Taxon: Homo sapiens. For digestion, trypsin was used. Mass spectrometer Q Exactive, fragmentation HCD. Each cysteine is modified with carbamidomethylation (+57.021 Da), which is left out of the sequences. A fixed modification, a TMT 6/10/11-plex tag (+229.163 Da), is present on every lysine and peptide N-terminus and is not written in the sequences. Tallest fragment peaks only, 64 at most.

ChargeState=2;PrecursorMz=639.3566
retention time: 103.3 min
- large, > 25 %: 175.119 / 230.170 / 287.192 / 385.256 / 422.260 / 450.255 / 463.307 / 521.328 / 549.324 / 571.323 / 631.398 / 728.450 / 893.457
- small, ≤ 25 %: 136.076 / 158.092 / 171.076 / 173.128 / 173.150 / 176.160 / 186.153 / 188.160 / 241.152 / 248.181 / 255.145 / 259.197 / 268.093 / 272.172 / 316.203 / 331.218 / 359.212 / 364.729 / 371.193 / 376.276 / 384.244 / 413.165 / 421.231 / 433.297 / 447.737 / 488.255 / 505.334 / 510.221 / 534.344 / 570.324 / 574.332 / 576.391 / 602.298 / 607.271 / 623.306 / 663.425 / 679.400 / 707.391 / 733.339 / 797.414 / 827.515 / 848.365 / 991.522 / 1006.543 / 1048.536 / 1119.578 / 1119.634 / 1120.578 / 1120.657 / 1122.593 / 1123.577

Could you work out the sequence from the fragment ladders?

Neutral precursor mass: 1276.699 Da, from m/z 639.3566 at charge 2+.

y ions in order from the C-terminus, measured from water plus a proton (19.018):
y1 175.119: +156.101 = R
y2 272.172: +97.053 = P
y3 385.256: +113.084 = L/I
y? 571.323: +186.067 = perhaps W, or A + D, or E + G (order unknown)
y? 797.414: +226.091 = perhaps E + P (order unknown)
y? 991.522: +194.108 = maybe P + P
MH+ - last y ion: 286.18 = G with the terminal +229.16

b ions read from the N-terminal end; the starting point is a proton (1.007):
b1 287.192: +286.185 = G with the terminal +229.16
b2 384.244: +97.052 = P
b? 707.391: +323.147 = perhaps H + W (order unknown)
b? 893.457: +186.066 = perhaps W, or A + D, or E + G (order unknown)
b? 1006.543: +113.086 = L/I
From the last b ion up to MH+ less water: 253.15 = perhaps P + R (order unknown)

Given the precursor mass, the b ion at 384.244 and the y ion at 797.414 break bonds that are 97.06 apart: P

Combined: GPP<gap 226.091><gap 186.066>LPR. These steps give only the mass of each gap. Leu and Ile weigh the same, so both are written L.

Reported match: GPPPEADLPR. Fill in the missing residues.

226.091: PE, 226.095 by calculation
186.066: AD, 186.064 by calculation
The whole peptide comes to 1276.698 Da, against 1276.699 measured.

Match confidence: 99%
Peak identities:
175.119: y1
272.172: y2
385.256: y3
571.323: y5
797.414: y7
447.737: y8^2+
991.522: y9
287.192: b1
384.244: b2
707.391: b5
893.457: b7
1006.543: b8
158.092: y1-NH3
255.145: y2-NH3
259.197: a1
679.400: a5
413.165: PEAD internal
510.221: PPEAD internal
607.271: PPPEAD internal
623.306: PPEADL internal
230.170: tag ion